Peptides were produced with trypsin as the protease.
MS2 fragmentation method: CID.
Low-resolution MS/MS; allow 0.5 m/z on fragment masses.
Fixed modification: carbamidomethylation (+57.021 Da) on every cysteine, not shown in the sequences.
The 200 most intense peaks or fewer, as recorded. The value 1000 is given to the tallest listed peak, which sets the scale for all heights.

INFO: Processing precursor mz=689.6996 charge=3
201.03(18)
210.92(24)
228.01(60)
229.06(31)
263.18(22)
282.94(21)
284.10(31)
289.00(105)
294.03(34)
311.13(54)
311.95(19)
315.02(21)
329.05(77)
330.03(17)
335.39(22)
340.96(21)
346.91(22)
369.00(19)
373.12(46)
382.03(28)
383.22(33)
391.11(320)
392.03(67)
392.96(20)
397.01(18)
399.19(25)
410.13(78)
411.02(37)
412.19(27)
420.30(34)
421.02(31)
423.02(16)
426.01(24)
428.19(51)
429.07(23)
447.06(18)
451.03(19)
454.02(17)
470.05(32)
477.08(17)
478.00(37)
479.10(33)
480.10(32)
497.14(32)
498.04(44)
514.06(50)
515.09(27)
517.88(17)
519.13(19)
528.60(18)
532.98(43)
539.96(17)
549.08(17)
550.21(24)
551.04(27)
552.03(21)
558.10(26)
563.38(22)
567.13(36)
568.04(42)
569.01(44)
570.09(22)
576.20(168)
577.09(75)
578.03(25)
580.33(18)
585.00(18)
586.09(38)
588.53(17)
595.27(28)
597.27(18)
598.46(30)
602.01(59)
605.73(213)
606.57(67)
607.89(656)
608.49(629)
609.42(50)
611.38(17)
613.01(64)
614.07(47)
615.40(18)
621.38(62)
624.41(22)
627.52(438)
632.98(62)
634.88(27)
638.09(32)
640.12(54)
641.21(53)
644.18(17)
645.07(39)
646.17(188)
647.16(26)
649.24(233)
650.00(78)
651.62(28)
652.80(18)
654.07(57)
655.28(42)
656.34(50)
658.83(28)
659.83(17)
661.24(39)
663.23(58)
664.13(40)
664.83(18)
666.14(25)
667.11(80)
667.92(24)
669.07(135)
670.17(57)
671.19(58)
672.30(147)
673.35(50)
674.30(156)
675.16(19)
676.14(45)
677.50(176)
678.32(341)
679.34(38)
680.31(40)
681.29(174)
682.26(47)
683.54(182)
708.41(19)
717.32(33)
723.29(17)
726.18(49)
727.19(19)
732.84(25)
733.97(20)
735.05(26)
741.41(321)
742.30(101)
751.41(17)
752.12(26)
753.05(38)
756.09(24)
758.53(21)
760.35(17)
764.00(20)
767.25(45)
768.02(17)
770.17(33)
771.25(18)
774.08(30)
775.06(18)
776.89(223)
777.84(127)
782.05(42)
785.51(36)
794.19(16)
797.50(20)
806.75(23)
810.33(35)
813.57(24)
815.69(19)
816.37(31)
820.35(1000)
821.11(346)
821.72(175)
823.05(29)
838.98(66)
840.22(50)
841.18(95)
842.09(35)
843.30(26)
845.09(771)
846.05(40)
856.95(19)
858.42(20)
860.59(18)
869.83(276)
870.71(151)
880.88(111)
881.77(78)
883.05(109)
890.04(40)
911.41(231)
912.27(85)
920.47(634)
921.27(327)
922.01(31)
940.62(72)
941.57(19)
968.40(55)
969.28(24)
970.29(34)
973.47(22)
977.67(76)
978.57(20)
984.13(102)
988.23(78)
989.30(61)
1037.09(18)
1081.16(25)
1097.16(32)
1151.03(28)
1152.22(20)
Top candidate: LNTVSAIASGTVLGIHEDNR
Probability: 99%
Precursor mass error: +0.6 ppm; Intensity explained: 23%; Cleavages seen: 7 of 19; Order taken from the database: L1-N2, I7-A8, S9-D18, N19-R20
Marked peaks: y(16)++ = 820.35, y(18)++ = 920.47, y(14)++ = 741.41, y(17)++ = 869.83, y(12)++ = 649.24, y(15)++ = 776.89, y(11)++ or b(13)-H2O++ = 605.73, b(7)-H2O = 681.29, b(18)-H2O++ = 880.88, y(2) = 289.00, b(4) = 428.19, b(7)-H2O iso1 = 682.26